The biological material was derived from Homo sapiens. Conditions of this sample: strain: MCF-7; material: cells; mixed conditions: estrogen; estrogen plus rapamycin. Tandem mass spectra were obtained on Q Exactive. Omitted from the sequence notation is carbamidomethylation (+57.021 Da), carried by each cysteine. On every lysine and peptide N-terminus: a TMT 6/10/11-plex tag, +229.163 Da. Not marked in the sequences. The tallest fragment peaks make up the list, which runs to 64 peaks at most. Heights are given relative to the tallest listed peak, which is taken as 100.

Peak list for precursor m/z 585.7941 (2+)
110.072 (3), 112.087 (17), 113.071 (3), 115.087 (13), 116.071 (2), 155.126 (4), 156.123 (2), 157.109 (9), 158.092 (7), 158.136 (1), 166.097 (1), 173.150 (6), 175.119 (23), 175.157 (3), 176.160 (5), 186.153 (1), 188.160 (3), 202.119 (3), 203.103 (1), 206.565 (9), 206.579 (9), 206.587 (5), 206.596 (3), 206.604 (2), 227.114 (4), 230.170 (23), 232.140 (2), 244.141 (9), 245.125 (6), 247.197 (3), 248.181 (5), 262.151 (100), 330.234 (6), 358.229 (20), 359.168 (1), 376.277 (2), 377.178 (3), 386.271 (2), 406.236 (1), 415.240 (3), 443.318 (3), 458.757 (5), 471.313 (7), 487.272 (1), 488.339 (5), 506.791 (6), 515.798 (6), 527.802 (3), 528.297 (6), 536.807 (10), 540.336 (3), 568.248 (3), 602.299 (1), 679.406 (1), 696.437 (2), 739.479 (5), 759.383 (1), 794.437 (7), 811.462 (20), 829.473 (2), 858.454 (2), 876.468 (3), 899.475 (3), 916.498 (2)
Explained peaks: 175.119 = y1 +R; 262.151 = y2 +S; 377.178 = y3 +D; 358.229 = b1 +Q; 471.313 = b2 +L; 157.109 = y1-H2O; 158.092 = y1-NH3; 244.141 = y2-H2O; 245.125 = y2-NH3; 359.168 = y3-H2O; 602.299 = y5-H3PO4; 540.336 = b3-H3PO4; 696.437 = b4-H3PO4; 811.462 = b5-H3PO4; 406.236 = b5-H3PO4++; 330.234 = a1; 443.318 = a2; 536.807 = precursor-H3PO4++; 112.087 = imm R-NH3; 230.170 = tag ion
First choice: QLS[Phospho]RDSR
Estimated probability: 0.98
Measured neutral mass: 1169.574 Da | Order not fixed by the main ion series: S3-R4